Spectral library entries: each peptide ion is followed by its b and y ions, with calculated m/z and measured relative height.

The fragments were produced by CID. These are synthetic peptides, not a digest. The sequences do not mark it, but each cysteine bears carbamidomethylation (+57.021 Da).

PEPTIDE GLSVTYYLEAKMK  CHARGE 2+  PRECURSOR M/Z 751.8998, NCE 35
(258.145 8) "b3+"
(278.153 9) "y2+"
(357.213 6) "b4+"
(360.210 3) "y6++"
(406.248 6) "y3+"
(458.261 7) "b5+"
(477.285 18) "y4+"
(523.273 4) "y8++"
(573.797 12) "y9++"
(606.328 19) "y5+"
(613.327 18) "b11++"
(621.324 28) "b6+"
(623.331 24) "y10++"
(666.847 36) "y11++"
(678.847 10) "b12++"
(719.412 61) "y6+"
(723.389 100) "y12++"
(784.388 3) "b7+"
(882.475 44) "y7+"
(897.472 2) "b8+"
(1026.514 4) "b9+"
(1045.539 42) "y8+"
(1097.551 5) "b10+"
(1146.586 45) "y9+"
(1225.646 15) "b11+"
(1245.655 6) "y10+"
(1332.687 5) "y11+"
(1356.687 10) "b12+"
(1445.771 1) "y12+"

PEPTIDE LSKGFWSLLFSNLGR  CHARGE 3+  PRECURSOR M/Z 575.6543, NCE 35
(165.113 1) "b3++"
(173.116 1) "y3++"
(175.119 1) "y1+"
(201.123 2) "b2+"
(230.137 1) "y4++"
(232.140 6) "y2+"
(273.653 1) "y5++"
(329.218 6) "b3+"
(345.224 8) "y3+"
(347.188 19) "y6++"
(360.197 1) "b6++"
(386.240 1) "b4+"
(403.713 11) "b7++"
(403.730 11) "y7++"
(459.267 20) "y4+"
(460.255 26) "b8++"
(460.272 26) "y8++"
(503.788 5) "y9++"
(516.797 61) "b9++"
(533.308 10) "b5+"
(546.299 52) "y5+"
(590.332 14) "b10++"
(596.827 2) "y10++"
(633.848 14) "b11++"
(670.362 1) "y11++"
(690.869 10) "b12++"
(693.368 100) "y6+"
(698.872 1) "y12++"
(719.388 8) "b6+"
(747.411 14) "b13++"
(762.920 2) "y13++"
(775.922 9) "b14++"
(806.420 23) "b7+"
(806.436 23) "y14++"
(806.452 23) "y7+"
(919.504 24) "b8+"
(919.536 24) "y8+"
(1006.568 1) "y9+"
(1032.588 11) "b9+"
(1179.656 1) "b10+"
(1266.688 1) "b11+"

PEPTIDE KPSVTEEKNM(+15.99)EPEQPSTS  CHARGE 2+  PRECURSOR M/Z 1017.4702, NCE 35
(294.130 1) "y3+"
(313.187 1) "b3+"
(391.182 35) "y4+"
(412.255 7) "b4+"
(507.267 1) "b9++"
(513.303 5) "b5+"
(519.241 12) "y5+"
(632.280 1) "y11++"
(642.346 14) "b6+"
(645.306 2) "b11++"
(648.284 1) "y6+"
(693.832 1) "b12++"
(745.336 78) "y7+"
(758.353 5) "b13++"
(761.322 2) "y13++"
(771.388 23) "b7+"
(822.383 100) "b14++"
(861.380 3) "y15++"
(870.909 5) "b15++"
(874.379 11) "y8+"
(899.483 24) "b8+"
(904.896 10) "y16++"
(914.425 22) "b16++"
(953.423 14) "y17++"
(964.949 61) "b17++"
(1021.414 1) "y9+"
(1135.457 9) "y10+"
(1160.562 12) "b10+"
(1263.552 15) "y11+"
(1289.604 70) "b11+"
(1386.657 2) "b12+"
(1392.595 13) "y12+"
(1515.700 24) "b13+"
(1521.637 4) "y13+"
(1622.685 7) "y14+"
(1643.758 48) "b14+"
(1721.753 3) "y15+"
(1808.786 11) "y16+"
(1905.838 1) "y17+"

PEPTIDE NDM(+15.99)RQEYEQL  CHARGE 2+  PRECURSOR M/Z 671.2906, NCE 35
(230.077 1) "b2+"
(260.160 9) "y2+"
(331.140 1) "b5++"
(377.113 1) "b3+"
(389.203 4) "y3+"
(395.661 1) "b6++"
(477.193 3) "b7++"
(483.238 1) "y7++"
(533.214 10) "b4+"
(541.714 17) "b8++"
(552.266 9) "y4+"
(556.756 3) "y8++"
(605.743 100) "b9++"
(614.269 2) "y9++"
(661.272 6) "b5+"
(681.309 1) "y5+"
(790.315 21) "b6+"
(809.368 2) "y6+"
(953.378 26) "b7+"
(965.469 1) "y7+"
(1082.421 30) "b8+"
(1112.504 1) "y8+"
(1210.479 1) "b9+"
(1227.531 1) "y9+"

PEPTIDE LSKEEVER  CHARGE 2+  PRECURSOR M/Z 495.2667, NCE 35
(175.119 15) "y1+"
(201.123 8) "b2+"
(266.640 2) "y4++"
(294.155 2) "b5++"
(304.162 6) "y2+"
(329.218 7) "b3+"
(331.161 1) "y5++"
(395.209 100) "y6++"
(403.230 17) "y3+"
(408.211 3) "b7++"
(438.725 81) "y7++"
(458.261 21) "b4+"
(532.273 34) "y4+"
(587.304 6) "b5+"
(661.315 93) "y5+"
(686.372 7) "b6+"
(789.410 21) "y6+"
(815.415 9) "b7+"
(876.442 5) "y7+"

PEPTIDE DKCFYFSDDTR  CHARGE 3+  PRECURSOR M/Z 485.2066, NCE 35
(138.587 1) "y2++"
(175.119 9) "y1+"
(196.100 1) "y3++"
(244.129 6) "b2+"
(253.614 2) "y4++"
(276.118 29) "b4++"
(276.167 29) "y2+"
(297.130 28) "y5++"
(357.649 35) "b5++"
(370.664 61) "y6++"
(391.194 19) "y3+"
(404.160 9) "b3+"
(431.184 89) "b6++"
(452.196 23) "y7++"
(474.700 50) "b7++"
(506.221 41) "y4+"
(532.213 21) "b8++"
(551.228 28) "b4+"
(589.727 16) "b9++"
(593.253 100) "y5+"
(605.745 21) "y9++"
(640.250 11) "b10++"
(669.793 6) "y10++"
(714.292 37) "b5+"
(740.321 40) "y6+"
(861.360 17) "b6+"
(903.384 1) "y7+"
(948.392 1) "b7+"